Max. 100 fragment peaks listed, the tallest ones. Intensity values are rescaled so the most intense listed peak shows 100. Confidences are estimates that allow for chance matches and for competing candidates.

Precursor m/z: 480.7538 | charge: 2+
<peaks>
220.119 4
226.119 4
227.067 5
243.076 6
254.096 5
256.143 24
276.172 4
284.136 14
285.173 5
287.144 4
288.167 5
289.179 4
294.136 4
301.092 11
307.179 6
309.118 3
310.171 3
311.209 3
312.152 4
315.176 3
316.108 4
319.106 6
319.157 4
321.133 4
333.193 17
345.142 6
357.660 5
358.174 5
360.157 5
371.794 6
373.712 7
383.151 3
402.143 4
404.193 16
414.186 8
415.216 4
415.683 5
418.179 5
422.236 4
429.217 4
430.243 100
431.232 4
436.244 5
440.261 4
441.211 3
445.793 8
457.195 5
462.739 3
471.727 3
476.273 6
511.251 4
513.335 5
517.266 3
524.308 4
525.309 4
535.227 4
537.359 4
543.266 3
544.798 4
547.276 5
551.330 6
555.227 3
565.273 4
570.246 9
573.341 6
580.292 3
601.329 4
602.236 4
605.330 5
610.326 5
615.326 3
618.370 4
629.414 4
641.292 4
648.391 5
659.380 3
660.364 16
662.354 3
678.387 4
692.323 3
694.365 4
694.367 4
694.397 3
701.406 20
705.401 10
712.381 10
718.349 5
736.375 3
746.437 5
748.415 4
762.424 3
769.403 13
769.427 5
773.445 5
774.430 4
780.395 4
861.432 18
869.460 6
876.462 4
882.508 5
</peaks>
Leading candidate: VC(cam)GTIPWK - firm, 99%
Calculated mass: 959.4899 Da; Matched intensity: 25%; Bonds covered: 5 of 7; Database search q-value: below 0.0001; Protein: Probable peptide transporter ptr2 (ptr2, Q9P380); Species: Schizosaccharomyces pombe; Neutral mass: 959.493 Da
Peak annotations: y2+ 333.193; y3+ 430.243; y6+ 701.406; y7+ 861.432; b4+ 418.179; internal C(cam)GT 319.106

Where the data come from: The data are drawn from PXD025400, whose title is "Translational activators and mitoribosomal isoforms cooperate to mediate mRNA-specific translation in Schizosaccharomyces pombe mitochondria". The sample was taken from Schizosaccharomyces pombe 927. Recorded for this sample: material: mitochondria; extract: anti-cMyc immunoprecipitate. Cleavage enzyme: trypsin. The spectra were recorded on timsTOF Pro.